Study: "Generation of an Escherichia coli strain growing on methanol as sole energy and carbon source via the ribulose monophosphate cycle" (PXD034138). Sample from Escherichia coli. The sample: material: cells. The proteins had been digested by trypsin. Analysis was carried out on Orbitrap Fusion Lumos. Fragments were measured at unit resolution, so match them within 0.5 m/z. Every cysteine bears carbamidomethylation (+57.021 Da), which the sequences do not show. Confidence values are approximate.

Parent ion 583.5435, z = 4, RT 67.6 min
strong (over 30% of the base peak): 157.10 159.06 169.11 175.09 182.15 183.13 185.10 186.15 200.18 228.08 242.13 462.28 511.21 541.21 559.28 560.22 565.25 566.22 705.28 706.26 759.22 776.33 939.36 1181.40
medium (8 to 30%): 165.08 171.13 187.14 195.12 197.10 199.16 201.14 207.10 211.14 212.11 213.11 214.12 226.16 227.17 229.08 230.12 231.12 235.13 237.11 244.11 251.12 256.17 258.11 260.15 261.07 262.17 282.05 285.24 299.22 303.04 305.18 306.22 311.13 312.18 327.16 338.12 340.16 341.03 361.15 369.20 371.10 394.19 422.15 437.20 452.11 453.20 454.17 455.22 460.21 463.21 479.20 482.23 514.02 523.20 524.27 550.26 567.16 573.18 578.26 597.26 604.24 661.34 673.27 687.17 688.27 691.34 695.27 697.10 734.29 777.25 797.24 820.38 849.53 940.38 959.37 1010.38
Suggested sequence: GKHVGVLQGSTQEAYANETWR
Reliability: confident, 99%
Other possibilities: nothing close
Modifications: none; Monoisotopic mass: 2330.1404 Da; Backbone bonds with an ion: 14 of 20; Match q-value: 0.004; From protein: Lysine/arginine/ornithine-binding periplasmic protein (argT, P09551); Species: Escherichia coli; Order not shown by the fragments: G1-K2, H3-V4, Q8-S10, T11-Q12, N17-E18
Annotated peaks: 157.10 -> y1-H2O, 159.06 -> immonium W, 169.11 -> b2-NH3, 175.09 -> y1, 186.15 -> b2, 305.18 -> b3-H2O, 361.15 -> y2, 394.19 -> a4, 422.15 -> b4, 462.28 -> y3, 463.21 -> y3 isotope, 479.20 -> b5, 482.23 -> b10++, 578.26 -> b6, 597.26 -> b12++, 661.34 -> b13++, 691.34 -> b7, 697.10 -> b14++, 705.28 -> y5, 706.26 -> y5 isotope, 776.33 -> y6, 777.25 -> y6 isotope, 939.36 -> y7, 940.38 -> y7 isotope, 1010.38 -> y8